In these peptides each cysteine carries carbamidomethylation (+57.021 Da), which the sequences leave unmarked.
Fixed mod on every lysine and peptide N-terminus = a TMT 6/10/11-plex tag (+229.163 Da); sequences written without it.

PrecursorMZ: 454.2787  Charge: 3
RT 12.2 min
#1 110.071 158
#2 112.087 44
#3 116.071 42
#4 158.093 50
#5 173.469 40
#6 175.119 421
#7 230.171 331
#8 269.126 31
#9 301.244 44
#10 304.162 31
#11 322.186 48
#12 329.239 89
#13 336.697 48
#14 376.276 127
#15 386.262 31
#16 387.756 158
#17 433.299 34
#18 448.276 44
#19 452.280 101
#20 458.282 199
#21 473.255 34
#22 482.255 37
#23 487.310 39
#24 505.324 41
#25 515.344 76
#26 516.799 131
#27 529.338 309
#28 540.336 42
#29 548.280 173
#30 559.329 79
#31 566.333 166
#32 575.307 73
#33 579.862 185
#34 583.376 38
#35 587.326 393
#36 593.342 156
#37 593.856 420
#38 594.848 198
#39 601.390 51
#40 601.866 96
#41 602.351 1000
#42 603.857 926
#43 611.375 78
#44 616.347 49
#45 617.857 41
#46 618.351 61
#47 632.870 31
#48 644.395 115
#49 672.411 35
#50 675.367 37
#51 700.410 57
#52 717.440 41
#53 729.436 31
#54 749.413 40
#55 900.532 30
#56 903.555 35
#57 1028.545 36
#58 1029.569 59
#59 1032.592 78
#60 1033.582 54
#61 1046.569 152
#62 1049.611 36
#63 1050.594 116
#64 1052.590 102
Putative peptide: VEEIKER
Match confidence: 99%
Close rivals: none
Modifications: only the fixed ones | Formula: C54[13C]8H107N13[15N]2O18 | Cleavages seen: 6 of 6 | Species: Chlamydomonas reinhardtii | Measured neutral mass: 1359.814 Da | Residues the ladder does not order: none
Annotation: imm(R-NH3) = 112.087, y1-NH3 = 158.093, y1 = 175.119, whole tag = 230.171, a1 = 301.244, y2 = 304.162, b1 = 329.239, y4 2+ = 387.756, parent-H2O 3+ = 448.276, y5 2+ = 452.280, b2 = 458.282, y6 2+ = 516.799, b5 2+ = 529.338, a3 = 559.329, b3 = 587.326, b6 2+ = 593.856, y3-NH3 = 644.395, a4 = 672.411, b4 = 700.410, internal-EEIK = 729.436, y5 = 903.555, y6 = 1032.592

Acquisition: In terms of species, the sample is from Chlamydomonas reinhardtii. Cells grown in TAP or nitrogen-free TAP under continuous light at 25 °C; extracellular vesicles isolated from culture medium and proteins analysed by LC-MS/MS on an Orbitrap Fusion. Conditions of this sample: material: extracellular vesicles from culture medium. The protease here was trypsin. Acquired on Orbitrap Fusion with HCD.